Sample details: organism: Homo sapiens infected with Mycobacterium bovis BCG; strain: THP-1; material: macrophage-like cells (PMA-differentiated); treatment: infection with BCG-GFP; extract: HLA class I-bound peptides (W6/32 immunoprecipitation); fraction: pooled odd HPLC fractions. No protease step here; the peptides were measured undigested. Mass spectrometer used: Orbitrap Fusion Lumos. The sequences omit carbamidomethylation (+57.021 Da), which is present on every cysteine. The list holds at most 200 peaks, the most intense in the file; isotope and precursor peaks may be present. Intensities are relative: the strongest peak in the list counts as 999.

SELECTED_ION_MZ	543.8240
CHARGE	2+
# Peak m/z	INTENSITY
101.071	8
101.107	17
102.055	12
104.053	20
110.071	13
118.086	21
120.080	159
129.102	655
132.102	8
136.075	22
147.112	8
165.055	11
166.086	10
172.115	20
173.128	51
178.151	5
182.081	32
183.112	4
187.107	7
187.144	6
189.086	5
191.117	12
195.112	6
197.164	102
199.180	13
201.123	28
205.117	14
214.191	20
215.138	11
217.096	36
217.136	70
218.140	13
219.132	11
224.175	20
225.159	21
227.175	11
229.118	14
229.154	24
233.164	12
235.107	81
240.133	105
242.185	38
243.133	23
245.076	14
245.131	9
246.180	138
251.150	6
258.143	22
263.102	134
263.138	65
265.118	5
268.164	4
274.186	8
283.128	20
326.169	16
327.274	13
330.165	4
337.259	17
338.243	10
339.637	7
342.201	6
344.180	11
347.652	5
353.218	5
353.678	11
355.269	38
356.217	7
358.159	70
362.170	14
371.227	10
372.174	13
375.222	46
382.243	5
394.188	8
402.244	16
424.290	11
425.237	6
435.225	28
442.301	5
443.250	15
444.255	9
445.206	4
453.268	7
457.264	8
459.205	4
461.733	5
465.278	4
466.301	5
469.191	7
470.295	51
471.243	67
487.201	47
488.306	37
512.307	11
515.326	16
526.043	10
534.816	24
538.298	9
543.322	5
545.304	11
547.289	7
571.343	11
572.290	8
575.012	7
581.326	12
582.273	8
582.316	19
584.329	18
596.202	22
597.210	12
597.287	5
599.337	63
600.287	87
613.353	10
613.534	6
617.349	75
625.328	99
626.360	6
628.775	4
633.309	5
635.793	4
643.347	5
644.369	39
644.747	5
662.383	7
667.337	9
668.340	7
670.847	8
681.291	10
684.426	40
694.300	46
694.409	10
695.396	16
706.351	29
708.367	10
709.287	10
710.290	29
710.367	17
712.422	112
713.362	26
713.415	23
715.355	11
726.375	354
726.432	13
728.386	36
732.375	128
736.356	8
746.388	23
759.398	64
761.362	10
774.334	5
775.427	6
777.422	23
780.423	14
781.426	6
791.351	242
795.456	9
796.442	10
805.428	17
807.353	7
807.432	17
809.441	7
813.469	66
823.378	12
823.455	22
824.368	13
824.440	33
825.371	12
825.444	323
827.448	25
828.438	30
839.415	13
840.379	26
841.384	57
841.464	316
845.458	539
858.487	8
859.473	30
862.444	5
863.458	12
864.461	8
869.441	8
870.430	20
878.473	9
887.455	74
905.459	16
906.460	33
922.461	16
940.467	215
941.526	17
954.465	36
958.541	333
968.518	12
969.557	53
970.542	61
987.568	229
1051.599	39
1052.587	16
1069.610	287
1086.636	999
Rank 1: KILDELEKV
Reliability: 0.99
Also possible: none found
Error: +0.2 ppm | Share of listed intensity explained: 41% | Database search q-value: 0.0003 | Protein: Ganglioside-induced differentiation-associated protein 1 (GDAP1, Q8TB36) | Measured neutral mass: 1085.633 Da | Residues the ladder does not order: none
Fragment assignments: 118.086 -> y1; 246.180 -> y2; 375.222 -> y3; 488.306 -> y4; 617.349 -> y5; 732.375 -> y6; 845.458 -> y7; 958.541 -> y8; 242.185 -> b2; 355.269 -> b3; 470.295 -> b4; 599.337 -> b5; 712.422 -> b6; 841.464 -> b7; 969.557 -> b8; 229.154 -> y2-NH3; 715.355 -> y6-NH3; 827.448 -> y7-H2O; 828.438 -> y7-NH3; 224.175 -> b2-H2O; 225.159 -> b2-NH3; 337.259 -> b3-H2O; 338.243 -> b3-NH3; 453.268 -> b4-NH3; 581.326 -> b5-H2O; 582.316 -> b5-NH3; 694.409 -> b6-H2O; 695.396 -> b6-NH3; 823.455 -> b7-H2O; 824.440 -> b7-NH3; 101.107 -> a1; 214.191 -> a2; 327.274 -> a3; 442.301 -> a4; 571.343 -> a5; 684.426 -> a6; 813.469 -> a7; 534.816 -> precursor-H2O++; 1086.636 -> precursor; 342.201 -> ILD internal; 353.218 -> LEK-H2O internal; 358.159 -> LDE internal; 371.227 -> LEK internal; 372.174 -> ELE internal; 471.243 -> ILDE internal; 487.201 -> DELE internal; 102.055 -> imm E